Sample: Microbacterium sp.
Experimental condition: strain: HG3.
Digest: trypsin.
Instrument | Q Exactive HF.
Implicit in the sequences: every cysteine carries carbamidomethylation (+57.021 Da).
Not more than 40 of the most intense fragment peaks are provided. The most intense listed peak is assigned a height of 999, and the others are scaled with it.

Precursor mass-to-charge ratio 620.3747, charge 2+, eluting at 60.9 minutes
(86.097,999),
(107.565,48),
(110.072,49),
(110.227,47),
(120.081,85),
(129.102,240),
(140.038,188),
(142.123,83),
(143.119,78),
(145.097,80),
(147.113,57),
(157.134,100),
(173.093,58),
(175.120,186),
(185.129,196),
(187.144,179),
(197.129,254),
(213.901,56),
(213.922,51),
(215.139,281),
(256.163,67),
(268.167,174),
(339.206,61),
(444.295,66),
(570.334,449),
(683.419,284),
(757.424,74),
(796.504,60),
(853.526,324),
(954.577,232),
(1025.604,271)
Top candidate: LTATGILPQVAR (99%)
PTMs: none
Elemental formula: C55H98N16O16
Precursor mass error: +0.1 ppm
Share of listed intensity explained: 72%
Observed mass: 1238.735 Da
Order not shown by the fragments: L1-T2, P8-A11
Interpreted peaks: y_1 = 175.120, y_5 = 570.334, y_6 = 683.419, y_7 = 796.504, y_8 = 853.526, y_9 = 954.577, y_10 = 1025.604, b_2 = 215.139, b_2-H2O = 197.129, b_3-H2O = 268.167, a_2 = 187.144, internal-TA-CO = 145.097, internal-TA = 173.093, internal-LPQ = 339.206, L/I immonium = 86.097